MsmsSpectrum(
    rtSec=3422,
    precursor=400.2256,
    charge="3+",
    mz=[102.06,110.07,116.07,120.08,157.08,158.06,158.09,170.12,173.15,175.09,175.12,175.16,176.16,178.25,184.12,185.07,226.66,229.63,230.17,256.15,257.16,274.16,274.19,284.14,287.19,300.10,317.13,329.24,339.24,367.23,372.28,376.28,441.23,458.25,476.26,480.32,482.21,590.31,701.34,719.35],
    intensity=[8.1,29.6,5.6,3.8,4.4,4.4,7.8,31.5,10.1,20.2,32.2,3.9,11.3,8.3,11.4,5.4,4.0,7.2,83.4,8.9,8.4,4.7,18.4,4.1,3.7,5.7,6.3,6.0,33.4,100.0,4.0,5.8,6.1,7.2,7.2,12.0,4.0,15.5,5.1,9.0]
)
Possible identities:
- (tmt)-HIENW(ox)VR (probable, 90%)
Modified residues: a TMT 6/10/11-plex tag on the N-terminus and oxidation on W5
Elemental formula: C51[13C]4H84N15[15N]O14
Calculated mass: 1197.6457 Da
Precursor mass error: +7.7 ppm
Matched intensity: 70%
Bond coverage: 6 of 6
Species: Desulfitobacterium hafniense
Observed mass: 1197.655 Da
Residues the ladder does not order: none
Peaks accounted for:
| m/z | ion |
|---|---|
| 175.12 | y1 |
| 274.19 | y2 |
| 476.26 | y3 |
| 590.31 | y4 |
| 719.35 | y5 |
| 367.23 | b1 |
| 184.12 | b1(2+) |
| 480.32 | b2 |
| 158.09 | y1-NH3 |
| 257.16 | y2-NH3 |
| 458.25 | y3-H2O |
| 701.34 | y5-H2O |
| 339.24 | a1 |
| 317.13 | int(NW(ox)) |
| 102.06 | imm(E) |
| 110.07 | imm(H) |
| 230.17 | intact tag |

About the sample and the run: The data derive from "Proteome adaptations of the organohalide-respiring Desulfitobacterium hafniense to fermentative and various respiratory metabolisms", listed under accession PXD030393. This one is from Desulfitobacterium hafniense DCB-2. Recorded for this sample: strain: DCB-2; material: cells; extract: OFF-Gel peptide fraction; fraction: 09. Digest: trypsin. Acquisition: HCD on Orbitrap Fusion Lumos.